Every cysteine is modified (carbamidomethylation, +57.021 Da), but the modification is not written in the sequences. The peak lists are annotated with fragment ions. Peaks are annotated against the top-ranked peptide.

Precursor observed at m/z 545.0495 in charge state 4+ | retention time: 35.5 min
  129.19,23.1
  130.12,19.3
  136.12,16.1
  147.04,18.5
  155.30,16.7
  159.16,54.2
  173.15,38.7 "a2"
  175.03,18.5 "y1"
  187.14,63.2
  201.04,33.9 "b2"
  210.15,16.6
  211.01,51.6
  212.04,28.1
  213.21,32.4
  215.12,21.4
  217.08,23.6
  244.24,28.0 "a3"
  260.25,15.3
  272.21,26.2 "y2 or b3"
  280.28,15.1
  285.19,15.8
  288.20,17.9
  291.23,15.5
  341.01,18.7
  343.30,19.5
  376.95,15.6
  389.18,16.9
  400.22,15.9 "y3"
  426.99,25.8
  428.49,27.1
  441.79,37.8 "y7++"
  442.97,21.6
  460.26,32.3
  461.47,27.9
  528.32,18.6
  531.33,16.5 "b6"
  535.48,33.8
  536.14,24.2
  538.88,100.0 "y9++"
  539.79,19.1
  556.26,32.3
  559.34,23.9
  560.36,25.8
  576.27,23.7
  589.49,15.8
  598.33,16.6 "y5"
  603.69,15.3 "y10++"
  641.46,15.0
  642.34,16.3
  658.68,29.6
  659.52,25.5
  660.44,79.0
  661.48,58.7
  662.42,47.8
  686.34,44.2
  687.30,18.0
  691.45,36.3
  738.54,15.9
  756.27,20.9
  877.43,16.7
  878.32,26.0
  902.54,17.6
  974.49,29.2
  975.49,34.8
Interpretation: AEASATLTVQEPPHFVVKPR
How sure: very strong
Mods: none
Molecular formula: C98H157N27O29
Precursor mass error: +2.2 ppm
Order not fixed by the main ion series: A1-E2, A3-T6, L7-Q10, H14-F15, K18-P19

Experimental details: The sample was prepared from Homo sapiens. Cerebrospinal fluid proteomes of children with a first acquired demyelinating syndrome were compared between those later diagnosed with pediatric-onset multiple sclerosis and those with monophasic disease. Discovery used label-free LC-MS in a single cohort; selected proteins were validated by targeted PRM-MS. Recorded for this sample: material: cerebrospinal fluid; time: first demyelinating attack. The protease used was trypsin. MS instrument: Orbitrap Fusion. Fragments were measured at unit resolution, so match them within 0.5 m/z.